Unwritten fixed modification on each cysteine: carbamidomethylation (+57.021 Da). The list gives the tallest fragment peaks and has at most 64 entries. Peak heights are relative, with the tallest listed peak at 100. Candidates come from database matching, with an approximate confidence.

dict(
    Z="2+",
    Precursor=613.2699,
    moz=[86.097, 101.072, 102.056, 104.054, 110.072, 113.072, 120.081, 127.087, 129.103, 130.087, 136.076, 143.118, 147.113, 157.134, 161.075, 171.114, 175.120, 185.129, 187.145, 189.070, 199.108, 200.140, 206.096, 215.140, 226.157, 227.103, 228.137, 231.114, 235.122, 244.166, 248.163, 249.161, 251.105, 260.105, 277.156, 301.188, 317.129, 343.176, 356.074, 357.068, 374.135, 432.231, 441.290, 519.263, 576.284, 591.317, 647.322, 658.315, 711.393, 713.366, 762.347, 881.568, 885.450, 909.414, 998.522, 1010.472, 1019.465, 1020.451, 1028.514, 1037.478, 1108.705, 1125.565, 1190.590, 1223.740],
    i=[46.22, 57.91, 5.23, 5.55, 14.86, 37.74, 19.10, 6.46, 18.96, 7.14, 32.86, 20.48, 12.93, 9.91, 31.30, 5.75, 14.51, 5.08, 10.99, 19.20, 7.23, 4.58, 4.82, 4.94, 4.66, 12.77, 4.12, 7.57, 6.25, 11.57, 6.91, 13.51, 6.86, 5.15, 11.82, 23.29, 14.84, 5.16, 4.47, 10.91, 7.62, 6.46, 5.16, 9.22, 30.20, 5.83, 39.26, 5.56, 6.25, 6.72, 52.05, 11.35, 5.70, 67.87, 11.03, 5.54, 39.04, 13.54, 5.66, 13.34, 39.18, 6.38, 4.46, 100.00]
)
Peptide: GMQFDAGSMGPK, 0.99
Mods: none | Formula: C51H80N14O17S2 | Calculated mass: 1224.5267 Da | Error: -1.2 ppm | Bonds covered: 10 of 11 | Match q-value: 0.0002 | Measured neutral mass: 1224.525 Da
Marked peaks: y(9) (909.414); imm Q (101.072); y(8) (762.347); y(7) (647.322); y(10)-H2O (1019.465); a(2) (161.075); y(6) (576.284); y(3) (301.188); b(2) (189.070); imm F (120.081); y(1)-H2O (129.103); b(3) (317.129); y(10)-NH3 (1020.451); y(10) (1037.478); y(1) (147.113); y(2) (244.166); y(5) (519.263); y(1)-NH3 (130.087); y(4) (432.231); imm M (104.054); y(2)-H2O (226.157)

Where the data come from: Sample species: Enterobacter cloacae. Experimental condition: strain: ATCC 23355; material: cell lysate; extract: streptavidin enrichment of click-labelled proteins. Protease used: trypsin. Instrument used: Q Exactive Plus. Processing: isotope clusters collapsed and converted to charge 1; other peaks left as measured.